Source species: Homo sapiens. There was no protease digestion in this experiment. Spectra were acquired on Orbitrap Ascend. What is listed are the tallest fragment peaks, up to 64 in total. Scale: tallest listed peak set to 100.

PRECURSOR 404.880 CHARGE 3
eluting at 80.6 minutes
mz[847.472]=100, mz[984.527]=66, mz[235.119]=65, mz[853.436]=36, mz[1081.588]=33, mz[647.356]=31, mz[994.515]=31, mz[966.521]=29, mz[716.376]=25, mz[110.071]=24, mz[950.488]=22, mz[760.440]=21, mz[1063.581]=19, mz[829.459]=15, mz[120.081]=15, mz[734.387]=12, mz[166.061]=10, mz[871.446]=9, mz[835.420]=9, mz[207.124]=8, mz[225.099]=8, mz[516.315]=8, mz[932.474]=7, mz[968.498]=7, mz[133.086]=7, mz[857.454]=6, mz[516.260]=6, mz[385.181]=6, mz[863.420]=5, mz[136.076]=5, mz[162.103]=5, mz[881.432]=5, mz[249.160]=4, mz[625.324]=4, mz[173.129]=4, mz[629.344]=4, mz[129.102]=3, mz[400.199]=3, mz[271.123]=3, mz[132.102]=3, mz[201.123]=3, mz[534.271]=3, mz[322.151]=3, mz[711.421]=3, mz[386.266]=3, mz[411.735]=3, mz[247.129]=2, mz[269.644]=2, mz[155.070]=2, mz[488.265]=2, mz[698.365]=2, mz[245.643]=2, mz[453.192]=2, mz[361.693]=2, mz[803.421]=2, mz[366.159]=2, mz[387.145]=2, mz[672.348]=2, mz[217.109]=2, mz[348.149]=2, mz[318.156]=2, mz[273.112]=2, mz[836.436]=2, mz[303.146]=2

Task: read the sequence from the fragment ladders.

Precursor: m/z 404.880; charge: 3+; neutral mass: 1211.618 Da.

y series, C-terminal end first, starting from the mass of water plus a proton (19.018):
y1 132.102: +113.084 = L/I
y2 247.129: +115.027 = D
y4 516.315: +269.186 = tentatively L/I + R, order unknown
y5 647.356: +131.041 = M
y6 760.440: +113.084 = L/I
y7 847.472: +87.032 = S
y8 984.527: +137.055 = H
y9 1081.588: +97.061 = P
Intact peptide (MH+) less the final y ion: 131.04 = M

b series, N-terminal residue first, counted from a proton (1.007):
b? 366.159: +365.152 = a gap (residues unknown)
b? 453.192: +87.033 = S

Sequence with mass gaps: MPHSLM(269.186 Da)DL. Read L as L or I.

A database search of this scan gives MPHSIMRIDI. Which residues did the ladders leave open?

RI weighs 269.185, for the gap of 269.186.
Its calculated mass is 1211.615 Da, and the precursor gives 1211.618.

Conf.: 99%
Explained peaks:
110.07	Imm-H
132.10	y1
173.13	internal SI-28
201.12	internal SI
207.12	internal PH-28
225.10	internal HS
235.12	internal PH
247.13	y2
322.15	internal PHS
348.15	b3-18
366.16	b3
453.19	b4
488.27	internal SIMR
516.26	internal MRID
516.32	y4
629.34	y5-18
647.36	y5
760.44	y6
829.46	y7-18
847.47	y7
966.52	y8-18
984.53	y8
1063.58	y9-18
1081.59	y9